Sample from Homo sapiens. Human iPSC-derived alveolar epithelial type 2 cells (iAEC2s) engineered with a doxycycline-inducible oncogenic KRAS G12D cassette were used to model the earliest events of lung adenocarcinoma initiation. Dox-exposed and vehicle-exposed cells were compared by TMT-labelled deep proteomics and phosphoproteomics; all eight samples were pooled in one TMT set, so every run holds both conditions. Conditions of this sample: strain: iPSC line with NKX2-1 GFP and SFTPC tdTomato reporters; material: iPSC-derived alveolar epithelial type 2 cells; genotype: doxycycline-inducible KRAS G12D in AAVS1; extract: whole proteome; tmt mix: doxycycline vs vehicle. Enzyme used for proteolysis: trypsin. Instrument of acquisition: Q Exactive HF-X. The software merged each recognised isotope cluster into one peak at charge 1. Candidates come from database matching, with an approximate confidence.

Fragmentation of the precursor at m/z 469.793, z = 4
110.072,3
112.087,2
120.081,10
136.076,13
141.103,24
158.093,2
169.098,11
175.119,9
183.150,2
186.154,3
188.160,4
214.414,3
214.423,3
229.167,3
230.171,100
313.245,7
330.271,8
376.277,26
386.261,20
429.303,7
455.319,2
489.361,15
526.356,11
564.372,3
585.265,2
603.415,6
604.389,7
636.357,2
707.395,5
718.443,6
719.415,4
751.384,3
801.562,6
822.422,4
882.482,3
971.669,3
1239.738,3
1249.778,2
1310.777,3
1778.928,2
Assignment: [+229.1629]-K[+229.1629]ITIGQGNTEK[+229.1629]
Match probability: 0.90
Alternatives: none
Calculated mass: 1875.1398 Da | Intensity explained: 39% | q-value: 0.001 | Source protein: Monofunctional C1-tetrahydrofolate synthase, mitochondrial (MTHFD1L, Q6UB35) | Residues the ladder does not order: K1-T3, I4-G5, Q6-E10
Peak annotations:
230.171 → cleaved tag
376.277 → y1
801.562 → b3
971.669 → b5
636.357 → y10-H2O++